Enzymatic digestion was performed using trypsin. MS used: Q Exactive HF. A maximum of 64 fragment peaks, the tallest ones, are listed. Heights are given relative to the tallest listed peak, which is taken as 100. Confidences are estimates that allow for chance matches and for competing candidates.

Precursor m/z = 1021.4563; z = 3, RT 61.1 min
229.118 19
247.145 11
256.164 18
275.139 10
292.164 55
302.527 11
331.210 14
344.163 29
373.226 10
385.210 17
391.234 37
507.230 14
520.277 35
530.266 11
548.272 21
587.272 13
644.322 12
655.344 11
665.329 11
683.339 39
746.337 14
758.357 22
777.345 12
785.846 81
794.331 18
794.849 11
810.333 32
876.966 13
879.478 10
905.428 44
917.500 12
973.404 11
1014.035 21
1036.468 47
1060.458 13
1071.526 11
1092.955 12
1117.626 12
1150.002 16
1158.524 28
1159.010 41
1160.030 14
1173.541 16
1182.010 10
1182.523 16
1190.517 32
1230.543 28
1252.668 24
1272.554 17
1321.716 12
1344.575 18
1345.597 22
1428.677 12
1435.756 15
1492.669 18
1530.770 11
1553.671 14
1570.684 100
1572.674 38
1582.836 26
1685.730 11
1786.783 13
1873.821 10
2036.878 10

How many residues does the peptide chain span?
Peptide length = 24 residues.

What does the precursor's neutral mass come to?
Neutral mass: 3061.347 Da; formula: (m/z − 1.00728) × 3.

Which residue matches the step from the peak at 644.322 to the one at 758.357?
Observed difference: 114.035. Matching residue: asparagine (N). Residue mass: 114.043.

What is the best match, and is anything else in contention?
* YKVEYPVM[Oxidation]YSTDPENGHMFNC[Nethylmaleimide]IQR	99%

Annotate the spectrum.
644.322  y(4)
758.357  y(5)
905.428  y(6)
1036.468  y(7)
1173.541  y(8)
587.272  y(8)^2
1230.543  y(9)
1344.575  y(10)
1570.684  y(12)
785.846  y(12)^2
1685.730  y(13)
1786.783  y(14)
1873.821  y(15)
2036.878  y(16)
1190.517  y(19)^2
292.164  b(2)
391.234  b(3)
520.277  b(4)
683.339  b(5)
879.478  b(7)
1492.669  b(12)
1553.671  y(12)-17
777.345  y(12)-17^2
1182.010  y(19)-17^2
275.139  b(2)-17
373.226  b(3)-18
665.329  b(5)-18
1428.677  b(12)-64
1572.674  b(13)-17
655.344  a(5)
229.118  internal VE
344.163  internal PVM[Oxidation]
507.230  internal YPVM[Oxidation]

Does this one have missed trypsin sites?
Total missed: 1 (after K2).

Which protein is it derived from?
Microsomal glutathione S-transferase 3 (Mgst3, D4ADS4), residues 105 to 128.